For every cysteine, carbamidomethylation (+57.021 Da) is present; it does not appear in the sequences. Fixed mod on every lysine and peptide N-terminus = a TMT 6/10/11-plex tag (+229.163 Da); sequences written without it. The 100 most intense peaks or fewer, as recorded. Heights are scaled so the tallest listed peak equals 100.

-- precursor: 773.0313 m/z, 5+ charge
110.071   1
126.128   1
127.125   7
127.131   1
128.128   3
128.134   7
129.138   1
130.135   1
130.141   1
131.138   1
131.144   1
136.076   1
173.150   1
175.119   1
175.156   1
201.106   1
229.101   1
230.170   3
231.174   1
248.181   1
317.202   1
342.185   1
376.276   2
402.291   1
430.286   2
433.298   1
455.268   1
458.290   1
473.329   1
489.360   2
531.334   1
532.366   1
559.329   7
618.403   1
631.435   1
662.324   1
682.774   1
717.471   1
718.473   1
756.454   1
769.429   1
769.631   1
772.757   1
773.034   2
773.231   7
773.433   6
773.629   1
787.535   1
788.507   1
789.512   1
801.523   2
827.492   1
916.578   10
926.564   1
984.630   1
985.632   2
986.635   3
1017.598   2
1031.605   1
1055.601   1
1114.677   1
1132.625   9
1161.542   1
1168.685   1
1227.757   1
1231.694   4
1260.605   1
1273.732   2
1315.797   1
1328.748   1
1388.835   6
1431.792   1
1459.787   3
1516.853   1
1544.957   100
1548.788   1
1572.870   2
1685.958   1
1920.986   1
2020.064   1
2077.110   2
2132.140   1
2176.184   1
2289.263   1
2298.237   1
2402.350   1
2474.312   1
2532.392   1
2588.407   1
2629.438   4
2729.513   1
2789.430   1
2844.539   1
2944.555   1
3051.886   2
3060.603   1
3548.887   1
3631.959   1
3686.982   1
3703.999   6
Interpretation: VKDTDDVPMILVGNKCDLEDERVVGK (probable, 90%)
Formula: C156[13C]16H290N38[15N]4O52S2
Monoisotopic mass: 3860.1199 Da
Mass error: +0.1 ppm
Share of listed intensity explained: 31%
Bond coverage: 18 of 25
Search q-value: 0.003
Neutral mass: 3860.120 Da
Order taken from the database: V1-D3, T4-D5, G13-K15, C16-D17, L18-E19
Annotated peaks: tag reporter at 126.128 | tag reporter at 127.125 | tag reporter at 127.131 | tag reporter at 128.128 | tag reporter at 128.134 | tag reporter at 129.138 | tag reporter at 130.135 | tag reporter at 130.141 | tag reporter at 131.138 | tag reporter at 131.144 | cleaved tag at 230.170 | cleaved tag isotope at 231.174 | internal PMI at 342.185 | y1 at 376.276 | y2 at 433.298 | internal PMIL at 455.268 | y3 at 532.366 | y4 at 631.435 | p-H2O^5 at 769.429 | p-NH3^5 at 769.631 | p^5 at 773.034 | y5 at 787.535 | b3 at 801.523 | y6 at 916.578 | b5 at 1017.598 | y7 at 1031.605 | b6 at 1132.625 | b7 at 1231.694 | y9 at 1273.732 | b8 at 1328.748 | a9 at 1431.792 | b9 at 1459.787 | y11 at 1548.788 | b10 at 1572.870 | b11 at 1685.958 | y14 at 2077.110 | y15 at 2176.184 | y16 at 2289.263 | y17 at 2402.350 | b17 at 2588.407 | y20 at 2729.513 | y21 at 2844.539 | y23 at 3060.603

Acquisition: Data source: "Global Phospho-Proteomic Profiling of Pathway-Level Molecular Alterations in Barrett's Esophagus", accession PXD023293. The sample material stems from Homo sapiens. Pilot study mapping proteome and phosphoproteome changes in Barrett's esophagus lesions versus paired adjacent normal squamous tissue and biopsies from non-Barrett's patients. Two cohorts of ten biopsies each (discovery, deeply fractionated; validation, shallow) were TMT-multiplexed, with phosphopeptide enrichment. Conditions of this sample: material: esophageal biopsy; multiplexed: Barrett's esophagus, paired adjacent normal and non-Barrett's control biopsies. Enzymatic digestion was performed using trypsin. Acquisition was done on Q Exactive HF-X. Fragments with a clear isotope pattern were recalculated as singly charged ions.